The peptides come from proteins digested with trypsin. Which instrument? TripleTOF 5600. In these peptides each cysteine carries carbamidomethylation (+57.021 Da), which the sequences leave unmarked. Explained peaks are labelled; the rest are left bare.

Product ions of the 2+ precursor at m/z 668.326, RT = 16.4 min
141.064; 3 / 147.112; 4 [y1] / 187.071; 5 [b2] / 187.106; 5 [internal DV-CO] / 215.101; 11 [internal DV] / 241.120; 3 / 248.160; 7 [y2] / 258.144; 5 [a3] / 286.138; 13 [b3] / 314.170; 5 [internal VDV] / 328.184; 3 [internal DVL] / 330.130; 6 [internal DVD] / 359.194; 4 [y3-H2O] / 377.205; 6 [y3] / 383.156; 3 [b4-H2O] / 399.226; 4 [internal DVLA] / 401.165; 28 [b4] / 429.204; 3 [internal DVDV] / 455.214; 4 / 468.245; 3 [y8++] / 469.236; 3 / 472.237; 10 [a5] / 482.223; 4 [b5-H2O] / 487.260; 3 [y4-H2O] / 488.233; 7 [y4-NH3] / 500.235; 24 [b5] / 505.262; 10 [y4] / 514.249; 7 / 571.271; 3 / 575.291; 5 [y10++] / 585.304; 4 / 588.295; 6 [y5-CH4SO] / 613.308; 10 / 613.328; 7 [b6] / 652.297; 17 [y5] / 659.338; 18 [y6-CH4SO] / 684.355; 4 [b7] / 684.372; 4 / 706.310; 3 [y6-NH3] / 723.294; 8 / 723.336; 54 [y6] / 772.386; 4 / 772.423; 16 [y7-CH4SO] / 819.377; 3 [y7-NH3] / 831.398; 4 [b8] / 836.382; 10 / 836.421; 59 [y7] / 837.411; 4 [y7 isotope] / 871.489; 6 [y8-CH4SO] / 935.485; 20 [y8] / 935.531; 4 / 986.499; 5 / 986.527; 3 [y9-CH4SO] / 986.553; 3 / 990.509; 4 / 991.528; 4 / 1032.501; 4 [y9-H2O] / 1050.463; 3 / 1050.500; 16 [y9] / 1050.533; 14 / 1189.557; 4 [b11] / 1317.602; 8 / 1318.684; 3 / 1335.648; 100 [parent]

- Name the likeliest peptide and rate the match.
  ADVDVLAM[+15.9949]QETK [secure, 99%]

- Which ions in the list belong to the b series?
  b2, b3, b4, b5, b6, b7, b8 and b11.

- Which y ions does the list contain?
  y1, y2, y3, y4, y5, y6, y7, y8, y9 and y10.

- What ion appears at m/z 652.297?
  Assignment for m/z 652.297: y5, i.e. the last 5 residues (MQETK), charge 1+.

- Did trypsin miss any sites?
  The peptide contains none.